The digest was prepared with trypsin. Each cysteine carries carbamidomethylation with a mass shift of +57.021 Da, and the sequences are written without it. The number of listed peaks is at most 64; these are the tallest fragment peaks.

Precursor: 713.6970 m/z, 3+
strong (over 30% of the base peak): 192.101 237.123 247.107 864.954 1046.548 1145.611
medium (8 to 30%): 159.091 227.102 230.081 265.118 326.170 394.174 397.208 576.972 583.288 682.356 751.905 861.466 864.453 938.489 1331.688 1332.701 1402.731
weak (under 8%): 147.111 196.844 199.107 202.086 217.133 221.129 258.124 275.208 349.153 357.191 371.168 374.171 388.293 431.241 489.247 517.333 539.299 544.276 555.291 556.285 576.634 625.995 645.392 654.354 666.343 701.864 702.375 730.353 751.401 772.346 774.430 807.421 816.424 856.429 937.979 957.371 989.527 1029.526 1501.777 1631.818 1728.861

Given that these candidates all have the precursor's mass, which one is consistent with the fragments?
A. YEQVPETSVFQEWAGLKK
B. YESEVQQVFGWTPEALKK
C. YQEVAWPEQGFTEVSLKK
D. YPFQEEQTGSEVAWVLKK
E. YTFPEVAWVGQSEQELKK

E, i.e. YTFPEVAWVGQSEQELKK.

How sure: 0.99
Explained peaks:
y_1 147.111
y_2 275.208
y_3 388.293
y_4 517.333
y_5 645.392
y_6 774.430
y_7 861.466
y_7²⁺ 431.241
y_8 989.527
y_9 1046.548
y_10 1145.611
y_11 1331.688
y_11²⁺ 666.343
y_12 1402.731
y_12²⁺ 701.864
y_13 1501.777
y_13²⁺ 751.401
y_15²⁺ 864.453
y_15³⁺ 576.634
y_16²⁺ 937.979
b_2 265.118
y_9-NH3 1029.526
y_14-NH3²⁺ 807.421
b_2-H2O 247.107
b_3-H2O 394.174
a_2 237.123
internal PE-CO 199.107
internal PE 227.102
internal AW 258.124
internal PEV 326.170
internal VAW 357.191
internal FPE 374.171
internal PEVA 397.208
internal PEVAW 583.288
internal PEVAWV 682.356
imm(W) 159.091
y_11+i 1332.701